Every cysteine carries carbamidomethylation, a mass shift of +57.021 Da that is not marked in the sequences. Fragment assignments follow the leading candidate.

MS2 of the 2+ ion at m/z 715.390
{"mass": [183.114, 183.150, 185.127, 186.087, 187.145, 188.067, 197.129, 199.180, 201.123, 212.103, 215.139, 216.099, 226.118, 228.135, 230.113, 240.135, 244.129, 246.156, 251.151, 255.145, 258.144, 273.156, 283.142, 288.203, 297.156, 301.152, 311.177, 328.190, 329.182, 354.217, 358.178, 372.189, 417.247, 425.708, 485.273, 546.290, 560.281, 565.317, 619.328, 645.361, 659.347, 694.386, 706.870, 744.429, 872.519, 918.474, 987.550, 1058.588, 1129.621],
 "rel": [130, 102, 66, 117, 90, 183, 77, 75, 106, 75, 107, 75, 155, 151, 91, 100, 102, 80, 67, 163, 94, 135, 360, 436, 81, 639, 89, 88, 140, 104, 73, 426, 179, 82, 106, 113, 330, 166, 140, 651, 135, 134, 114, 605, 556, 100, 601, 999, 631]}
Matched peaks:
ion	m/z
y2 +IR	288.203
y3 +E	417.247
y4 +E	546.290
y5 +V	645.361
y6 +V	744.429
y7 +K	872.519
y8 +D	987.550
y9 +A	1058.588
y10 +A	1129.621
y10^2	565.317
b2 +(+43.01)-GS	188.067
b3 +L	301.152
b4 +A	372.189
y8-18^2	485.273
b3-18	283.142
b12-18^2	619.328
a3	273.156
parent-17^2	706.870
int(SL-18)	183.114
int(LA)	185.127
int(SL)	201.123
int(DK)	244.129
int(VVE)	328.190
Ranked matches:
#1 (+43.01)-GSLAADKVVEEIR (fairly high, 90%)
Mods: carbamylation on the N-terminus; Monoisotopic mass: 1428.7573 Da; Share of listed intensity explained: 72%; Bonds covered: 10 of 12; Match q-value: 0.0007; Protein match: Peroxisomal multifunctional enzyme type 2 (HSD17B4, P51659); Residues: 51-63; Species: Homo sapiens; Observed mass: 1428.765 Da; Order taken from the database: G1-S2, I12-R13

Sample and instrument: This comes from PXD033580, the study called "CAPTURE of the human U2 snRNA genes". The sample was prepared from Homo sapiens. The sample: strain: HEK293 stably expressing dCas9BAP and BirA; material: crosslinked chromatin; treatment: no guide (dCas9 alone); extract: streptavidin pull-down of biotinylated dCas9 (CAPTURE). The proteins underwent trypsin digestion. Precursors were fragmented using HCD; instrument: Q Exactive.